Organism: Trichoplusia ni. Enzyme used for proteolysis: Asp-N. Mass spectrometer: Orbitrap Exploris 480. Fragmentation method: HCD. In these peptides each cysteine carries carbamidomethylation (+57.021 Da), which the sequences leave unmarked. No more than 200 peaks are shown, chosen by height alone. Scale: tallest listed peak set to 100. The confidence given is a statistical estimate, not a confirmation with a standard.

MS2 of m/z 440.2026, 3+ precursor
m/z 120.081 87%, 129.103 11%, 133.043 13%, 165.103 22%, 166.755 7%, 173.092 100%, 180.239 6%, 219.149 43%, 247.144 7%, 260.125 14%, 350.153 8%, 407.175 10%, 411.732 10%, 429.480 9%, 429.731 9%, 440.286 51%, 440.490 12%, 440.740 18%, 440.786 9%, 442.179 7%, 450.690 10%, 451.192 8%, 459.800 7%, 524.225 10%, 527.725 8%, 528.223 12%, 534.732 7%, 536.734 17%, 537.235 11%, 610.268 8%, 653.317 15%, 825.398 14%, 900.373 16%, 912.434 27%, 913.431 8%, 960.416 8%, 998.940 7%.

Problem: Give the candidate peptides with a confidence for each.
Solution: VFCSTGRHNSPG
Estimated confidence: 99%

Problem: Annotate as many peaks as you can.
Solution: 120.08 -> Imm-F, 133.04 -> Imm-C(cam), 173.09 -> y_2, 219.15 -> a_2, 247.14 -> b_2, 260.13 -> y_3, 407.18 -> b_3, 527.73 -> y_10-H2O++, 528.22 -> y_10-NH3++, 536.73 -> y_10++, 537.24 -> y_10++ 13C, 610.27 -> y_11++, 825.40 -> y_8, 912.43 -> y_9, 913.43 -> y_9 13C

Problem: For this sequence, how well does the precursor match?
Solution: Using the theoretical m/z of 440.2034, one obtains an error of -1.9 ppm.